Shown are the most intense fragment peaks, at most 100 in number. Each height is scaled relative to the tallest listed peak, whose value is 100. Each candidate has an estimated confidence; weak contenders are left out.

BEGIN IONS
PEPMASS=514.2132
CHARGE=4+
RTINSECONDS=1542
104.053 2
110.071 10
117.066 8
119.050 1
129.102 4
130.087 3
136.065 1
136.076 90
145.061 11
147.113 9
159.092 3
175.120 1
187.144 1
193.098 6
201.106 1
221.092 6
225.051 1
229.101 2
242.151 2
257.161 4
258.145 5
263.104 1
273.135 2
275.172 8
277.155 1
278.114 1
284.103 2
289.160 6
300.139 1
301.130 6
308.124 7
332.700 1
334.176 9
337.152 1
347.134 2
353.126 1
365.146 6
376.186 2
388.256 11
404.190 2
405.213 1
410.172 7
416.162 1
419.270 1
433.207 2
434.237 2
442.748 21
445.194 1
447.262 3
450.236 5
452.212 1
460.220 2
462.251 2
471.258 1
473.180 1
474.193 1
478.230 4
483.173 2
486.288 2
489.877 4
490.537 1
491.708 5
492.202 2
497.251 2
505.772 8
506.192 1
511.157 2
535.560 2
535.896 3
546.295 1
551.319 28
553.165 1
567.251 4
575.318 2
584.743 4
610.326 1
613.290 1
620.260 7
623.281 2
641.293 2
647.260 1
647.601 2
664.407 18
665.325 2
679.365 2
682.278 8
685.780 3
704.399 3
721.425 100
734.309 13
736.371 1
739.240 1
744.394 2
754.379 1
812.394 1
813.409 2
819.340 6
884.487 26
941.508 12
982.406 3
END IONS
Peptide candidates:
1. NGDYHPMAWYHDYDGGR (confidence 99%)
PTMs: none
Elemental formula: C91H116N26O28S
Error: +3.1 ppm
Intensity explained: 31%
Bonds covered: 13 of 16
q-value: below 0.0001
Protein: Crp/FNR family transcriptional regulator (Celly_2570, F0RIP3)
Species: Cellulophaga lytica
Observed mass: 2052.824 Da
Stretches of unproven order: G2-Y4
Peak assignments: {"y1": 175.120, "y3": 289.160, "y4": 404.190, "y5": 567.251, "y6": 682.278, "y7": 819.340, "y7++": 410.172, "y8": 982.406, "y8++": 491.708, "y9++": 584.743, "y10++": 620.260, "y11++": 685.780, "y12++": 734.309, "y12+++": 489.877, "y13+++": 535.560, "y16+++": 647.260, "PMA internal": 300.139, "GDYH internal": 473.180, "Imm-M": 104.053, "Imm-H": 110.071, "Imm-Y": 136.076, "Imm-W": 159.092, "y13+++ 13C": 535.896}

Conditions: The study's record names Cellulophaga lytica and Pseudosulfitobacter pseudonitzschiae. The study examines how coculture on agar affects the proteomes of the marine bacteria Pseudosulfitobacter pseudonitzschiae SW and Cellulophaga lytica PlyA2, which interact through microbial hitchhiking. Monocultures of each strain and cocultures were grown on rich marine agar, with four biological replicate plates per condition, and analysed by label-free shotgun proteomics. Recorded for this sample: material: cells from agar colonies; medium: RMAR agar (1.2% agar). Proteolytic enzyme: trypsin. Run on Orbitrap Exploris 480, fragmented with HCD.